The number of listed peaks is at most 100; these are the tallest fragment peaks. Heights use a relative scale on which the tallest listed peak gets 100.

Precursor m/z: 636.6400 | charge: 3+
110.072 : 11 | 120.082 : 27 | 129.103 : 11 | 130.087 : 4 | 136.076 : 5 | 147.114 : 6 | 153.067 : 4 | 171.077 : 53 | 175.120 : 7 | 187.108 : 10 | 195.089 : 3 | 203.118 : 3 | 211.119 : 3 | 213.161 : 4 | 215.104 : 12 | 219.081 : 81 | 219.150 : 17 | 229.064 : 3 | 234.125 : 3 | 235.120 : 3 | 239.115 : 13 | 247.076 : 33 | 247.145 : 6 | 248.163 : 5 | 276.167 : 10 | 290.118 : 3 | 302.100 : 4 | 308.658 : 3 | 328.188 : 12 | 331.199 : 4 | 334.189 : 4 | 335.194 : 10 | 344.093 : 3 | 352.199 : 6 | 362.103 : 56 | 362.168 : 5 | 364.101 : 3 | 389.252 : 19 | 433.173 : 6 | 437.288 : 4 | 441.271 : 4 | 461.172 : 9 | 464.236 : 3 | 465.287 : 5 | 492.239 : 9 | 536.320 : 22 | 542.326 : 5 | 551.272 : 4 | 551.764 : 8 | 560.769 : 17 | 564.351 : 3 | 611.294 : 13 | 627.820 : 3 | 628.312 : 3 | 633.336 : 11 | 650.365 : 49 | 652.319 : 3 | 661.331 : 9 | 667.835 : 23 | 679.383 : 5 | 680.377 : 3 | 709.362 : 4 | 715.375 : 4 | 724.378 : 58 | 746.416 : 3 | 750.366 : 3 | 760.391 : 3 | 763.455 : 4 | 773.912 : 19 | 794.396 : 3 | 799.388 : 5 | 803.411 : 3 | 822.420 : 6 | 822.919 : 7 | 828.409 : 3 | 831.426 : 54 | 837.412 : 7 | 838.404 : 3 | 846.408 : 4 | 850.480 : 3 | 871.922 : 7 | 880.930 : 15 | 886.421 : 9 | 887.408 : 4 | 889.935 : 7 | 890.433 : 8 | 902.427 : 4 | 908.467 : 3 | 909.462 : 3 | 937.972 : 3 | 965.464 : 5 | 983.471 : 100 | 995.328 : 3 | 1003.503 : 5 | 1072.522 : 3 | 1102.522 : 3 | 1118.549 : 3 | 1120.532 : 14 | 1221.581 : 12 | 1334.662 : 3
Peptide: DMDVLLTHPSFTSESTK
Confidence: 0.99
Precursor error: -0.0 ppm | Explained intensity: 65% | Backbone bonds with an ion: 15 of 16 | Protein: DNA polymerase beta (POLB, P06746) | Position in protein: 190-206 | Species: Homo sapiens | Neutral mass: 1906.898 Da
Peak assignments: 147.114 -> y1, 248.163 -> y2, 335.194 -> y3, 464.236 -> y4, 551.272 -> y5, 652.319 -> y6, 799.388 -> y7, 886.421 -> y8, 983.471 -> y9, 492.239 -> y9++, 1120.532 -> y10, 560.769 -> y10++, 1221.581 -> y11, 611.294 -> y11++, 1334.662 -> y12, 667.835 -> y12++, 724.378 -> y13++, 773.912 -> y14++, 831.426 -> y15++, 247.076 -> b2, 362.103 -> b3, 461.172 -> b4, 129.103 -> y1-H2O, 130.087 -> y1-NH3, 965.464 -> y9-H2O, 1102.522 -> y10-H2O, 551.764 -> y10-H2O++, 715.375 -> y13-H2O++, 822.420 -> y15-H2O++, 822.919 -> y15-NH3++, 229.064 -> b2-H2O, 344.093 -> b3-H2O, 219.081 -> a2, 187.108 -> internal-DV-CO, 211.119 -> internal-TH-CO, 213.161 -> internal-VL, 215.104 -> internal-DV, 235.120 -> internal-HP, 239.115 -> internal-TH, 328.188 -> internal-DVL, 334.189 -> internal-LTH-H2O, 352.199 -> internal-LTH, 441.271 -> internal-DVLL, 465.287 -> internal-LLTH, 110.072 -> imm H, 120.082 -> imm F

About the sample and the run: Organism(s): Homo sapiens. Peptides were fragmented with HCD.